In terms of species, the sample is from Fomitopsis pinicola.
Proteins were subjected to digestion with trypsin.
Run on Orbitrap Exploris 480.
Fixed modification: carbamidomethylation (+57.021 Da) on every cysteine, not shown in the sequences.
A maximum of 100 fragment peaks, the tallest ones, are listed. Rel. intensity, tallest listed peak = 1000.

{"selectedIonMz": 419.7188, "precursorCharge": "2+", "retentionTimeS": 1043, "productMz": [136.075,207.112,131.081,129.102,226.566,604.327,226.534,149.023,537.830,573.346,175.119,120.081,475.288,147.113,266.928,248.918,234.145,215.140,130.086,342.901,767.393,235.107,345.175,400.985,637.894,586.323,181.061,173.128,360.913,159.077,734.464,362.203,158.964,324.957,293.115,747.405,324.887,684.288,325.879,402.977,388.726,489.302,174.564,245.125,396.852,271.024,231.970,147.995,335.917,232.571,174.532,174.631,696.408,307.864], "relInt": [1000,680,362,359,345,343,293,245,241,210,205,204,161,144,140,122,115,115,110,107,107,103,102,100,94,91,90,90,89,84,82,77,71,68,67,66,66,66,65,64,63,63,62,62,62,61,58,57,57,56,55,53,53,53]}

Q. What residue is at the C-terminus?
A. Lysine, i.e. K.

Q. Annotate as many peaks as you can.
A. y1 = 147.113, y2 = 234.145, y3 = 362.203, y4 = 475.288, y5 = 604.327, y6 = 767.393, b2 = 235.107, y1-H2O = 129.102, y1-NH3 = 130.086, y3-NH3 = 345.175, y5-H2O = 586.323, a2 = 207.112, imm(Y) = 136.075

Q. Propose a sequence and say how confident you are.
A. AYELQSK
ID confidence: 99%
Alternative assignments: none found